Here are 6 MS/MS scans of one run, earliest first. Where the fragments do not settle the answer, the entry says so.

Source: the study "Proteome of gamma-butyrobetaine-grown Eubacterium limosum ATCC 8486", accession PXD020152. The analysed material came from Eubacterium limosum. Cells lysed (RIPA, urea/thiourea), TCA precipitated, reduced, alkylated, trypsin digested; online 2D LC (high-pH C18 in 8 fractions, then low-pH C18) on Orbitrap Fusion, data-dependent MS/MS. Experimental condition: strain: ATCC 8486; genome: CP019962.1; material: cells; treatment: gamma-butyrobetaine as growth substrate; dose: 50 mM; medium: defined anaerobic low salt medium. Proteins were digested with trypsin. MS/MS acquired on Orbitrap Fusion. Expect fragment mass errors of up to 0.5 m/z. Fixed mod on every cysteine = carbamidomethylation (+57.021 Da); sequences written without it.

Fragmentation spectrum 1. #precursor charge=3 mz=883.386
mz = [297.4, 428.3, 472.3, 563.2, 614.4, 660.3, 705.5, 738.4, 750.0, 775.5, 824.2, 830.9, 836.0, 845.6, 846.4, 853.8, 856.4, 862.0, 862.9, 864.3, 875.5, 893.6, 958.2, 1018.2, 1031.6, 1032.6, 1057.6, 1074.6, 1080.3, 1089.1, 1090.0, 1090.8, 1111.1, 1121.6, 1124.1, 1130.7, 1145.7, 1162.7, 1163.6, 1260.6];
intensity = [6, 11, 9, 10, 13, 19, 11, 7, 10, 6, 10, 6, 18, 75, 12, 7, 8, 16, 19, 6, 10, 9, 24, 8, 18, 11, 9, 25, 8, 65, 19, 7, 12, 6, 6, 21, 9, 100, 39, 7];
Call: GGPIFDM[Oxidation]EDGDMEIGM[Oxidation]GIHGEPGVR
Confidence in the match: more likely than not
Alternatives: GGPIFDM[Oxidation]EDGDM[Oxidation]EIGMGIHGEPGVR (less likely)
Explained peaks under the best match:
  428.3 y4
  614.4 y6
  750.0 y14 2+
  836.0 y16 2+
  893.6 y17 2+
  958.2 y18 2+
  1031.6 y19 2+
  1089.1 y20 2+
  1162.7 y21 2+
  775.5 y21 3+
  845.6 y23 3+
  472.3 b5
  1018.2 b19 2+
  1111.1 b21 2+
  1080.3 y20-H2O 2+
  297.4 a4

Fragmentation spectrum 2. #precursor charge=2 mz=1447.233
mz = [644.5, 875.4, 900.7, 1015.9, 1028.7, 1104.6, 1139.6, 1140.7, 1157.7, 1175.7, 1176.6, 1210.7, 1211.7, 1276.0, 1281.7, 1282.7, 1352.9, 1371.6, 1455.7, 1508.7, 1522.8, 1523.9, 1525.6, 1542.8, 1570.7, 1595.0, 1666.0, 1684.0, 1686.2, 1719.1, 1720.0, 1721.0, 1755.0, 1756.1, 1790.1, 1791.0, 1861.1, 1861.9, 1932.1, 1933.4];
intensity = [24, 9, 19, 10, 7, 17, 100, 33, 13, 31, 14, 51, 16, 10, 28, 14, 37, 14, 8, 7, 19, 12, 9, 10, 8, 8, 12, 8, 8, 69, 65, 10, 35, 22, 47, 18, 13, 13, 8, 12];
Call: ALEEEFGVSAAAPVAVAAAPAAGGAAPAAEEK
Confidence in the match: highly likely
Monoisotopic mass: 2892.4505 Da; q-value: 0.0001; Taxon: Eubacterium limosum; Order taken from the database: A1-V8, P13-V14, A15-V16, P20-A22, G23-A26, P27-K32
Explained peaks:
  644.5 y6
  900.7 y10
  1139.6 y13
  1210.7 y14
  1281.7 y15
  1352.9 y16
  1522.8 y18
  1719.1 y20
  1790.1 y21
  1861.1 y22
  1932.1 y23
  875.4 b8
  1104.6 b11
  1175.7 b12
  1371.6 b14
  1684.0 b18
  1755.0 b19
  1157.7 b12-H2O
  1595.0 b17-H2O
  1666.0 b18-H2O
  1140.7 y13 iso1
  1176.6 b12 iso1
  1211.7 y14 iso1
  1282.7 y15 iso1
  1720.0 y20 iso1
  1756.1 b19 iso1
  1791.0 y21 iso1
  1861.9 y22 iso1

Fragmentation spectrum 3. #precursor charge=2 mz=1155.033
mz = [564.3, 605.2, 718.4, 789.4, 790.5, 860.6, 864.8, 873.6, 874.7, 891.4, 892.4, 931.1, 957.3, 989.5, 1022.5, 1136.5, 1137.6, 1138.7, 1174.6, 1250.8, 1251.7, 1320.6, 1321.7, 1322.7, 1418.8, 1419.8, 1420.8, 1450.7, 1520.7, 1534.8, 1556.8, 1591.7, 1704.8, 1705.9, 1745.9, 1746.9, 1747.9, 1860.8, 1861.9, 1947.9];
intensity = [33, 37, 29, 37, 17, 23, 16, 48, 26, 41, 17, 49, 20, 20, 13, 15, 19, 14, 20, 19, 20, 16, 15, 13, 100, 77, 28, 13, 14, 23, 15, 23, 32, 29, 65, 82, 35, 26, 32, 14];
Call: TTFVDPDDPANFEAAINENTK
Confidence in the match: almost certain
Monoisotopic mass: 2308.0495 Da; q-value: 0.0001; Taxon: Eubacterium limosum; Order taken from the database: T1-V4, P6-D8, N17-E18, N19-K21
Explained peaks:
  605.2 y5
  718.4 y6
  789.4 y7
  860.6 y8
  989.5 y9
  1136.5 y10
  1250.8 y11
  1321.7 y12
  1418.8 y13
  1745.9 y16
  873.6 y16 2+
  1860.8 y17
  931.1 y17 2+
  564.3 b5
  891.4 b8
  1320.6 b12
  1520.7 b14
  1591.7 b15
  1704.8 b16
  1947.9 b18
  790.5 y7 iso1
  892.4 b8 iso1
  1322.7 y12 iso1
  1419.8 y13 iso1
  1705.9 b16 iso1
  1746.9 y16 iso1
  1861.9 y17 iso1

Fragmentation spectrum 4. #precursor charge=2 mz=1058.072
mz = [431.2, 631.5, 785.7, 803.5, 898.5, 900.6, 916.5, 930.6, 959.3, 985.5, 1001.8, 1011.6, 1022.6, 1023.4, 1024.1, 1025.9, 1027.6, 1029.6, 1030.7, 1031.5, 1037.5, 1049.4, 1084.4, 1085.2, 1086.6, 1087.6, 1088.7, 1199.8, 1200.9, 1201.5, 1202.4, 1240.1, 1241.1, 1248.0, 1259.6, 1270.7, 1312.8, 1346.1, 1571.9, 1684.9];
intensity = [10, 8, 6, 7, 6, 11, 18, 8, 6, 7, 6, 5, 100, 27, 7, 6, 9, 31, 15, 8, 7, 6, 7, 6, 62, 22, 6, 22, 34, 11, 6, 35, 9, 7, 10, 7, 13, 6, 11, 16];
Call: VVTGLDSMILGEDQILGQVK
Confidence in the match: highly likely
Monoisotopic mass: 2114.1293 Da; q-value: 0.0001; Taxon: Eubacterium limosum; Order taken from the database: T3-M8, G11-E12, Q14-I15, G17-K20
Explained peaks:
  431.2 y4
  785.7 y7
  900.6 y8
  1086.6 y10
  1199.8 y11
  1312.8 y12
  959.3 y18 2+
  803.5 b8
  916.5 b9
  1571.9 b15
  1684.9 b16
  898.5 b9-H2O
  1029.6 y9 or b10
  1087.6 y10 iso1

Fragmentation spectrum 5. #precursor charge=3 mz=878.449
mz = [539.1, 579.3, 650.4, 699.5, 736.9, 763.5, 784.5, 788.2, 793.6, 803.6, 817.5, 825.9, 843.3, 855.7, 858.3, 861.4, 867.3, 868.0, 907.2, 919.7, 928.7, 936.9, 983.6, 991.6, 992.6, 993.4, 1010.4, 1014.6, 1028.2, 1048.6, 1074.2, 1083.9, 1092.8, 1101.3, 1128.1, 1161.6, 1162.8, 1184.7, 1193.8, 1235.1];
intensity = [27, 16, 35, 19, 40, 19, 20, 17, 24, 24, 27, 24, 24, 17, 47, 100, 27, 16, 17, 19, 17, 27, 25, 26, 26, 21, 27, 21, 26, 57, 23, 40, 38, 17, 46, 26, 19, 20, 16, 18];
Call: EAKAQVASISAADTEIGDLIAEAMTK
Confidence in the match: highly likely
Monoisotopic mass: 2632.3266 Da; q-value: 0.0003; Order taken from the database: E1-E15, D18-L19, T25-K26
Explained peaks:
  579.3 y5
  650.4 y6
  763.5 y7
  991.6 y9
  1048.6 y10
  1161.6 y11
  736.9 b15 2+
  793.6 b16 2+
  992.6 b20 2+
  1028.2 b21 2+
  1092.8 b22 2+
  1128.1 b23 2+
  1193.8 b24 2+
  784.5 b16-H2O 2+
  983.6 b20-H2O 2+
  1083.9 b22-H2O 2+
  1184.7 b24-H2O 2+
  1162.8 y11 iso1

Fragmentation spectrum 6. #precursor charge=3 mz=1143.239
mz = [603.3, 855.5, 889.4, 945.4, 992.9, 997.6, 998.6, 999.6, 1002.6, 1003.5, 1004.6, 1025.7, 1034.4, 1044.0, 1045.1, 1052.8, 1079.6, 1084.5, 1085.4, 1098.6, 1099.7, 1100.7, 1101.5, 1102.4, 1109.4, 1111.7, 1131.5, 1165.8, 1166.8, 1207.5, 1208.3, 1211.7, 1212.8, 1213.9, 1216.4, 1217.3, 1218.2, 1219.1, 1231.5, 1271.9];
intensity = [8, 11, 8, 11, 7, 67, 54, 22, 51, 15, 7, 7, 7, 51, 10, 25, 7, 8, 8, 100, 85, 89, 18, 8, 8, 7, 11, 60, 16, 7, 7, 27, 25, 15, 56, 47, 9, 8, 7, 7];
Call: LPEGVEMVM[Oxidation]PGDNVEM[Oxidation]EITLITPIAIEEGLR
Confidence in the match: more likely than not
Alternatives: LPEGVEM[Oxidation]VMPGDNVEM[Oxidation]EITLITPIAIEEGLR (less likely)
Explained peaks under the best match:
  603.3 y5
  997.6 y9
  1098.6 y10
  1211.7 y11
  855.5 b8
  945.4 b17 2+
  1052.8 b19 2+
  1109.4 b20 2+
  1165.8 b21 2+
  1216.4 b22 2+
  992.9 b18-H2O 2+
  998.6 y9 iso1
  1099.7 y10 iso1
  1212.8 y11 iso1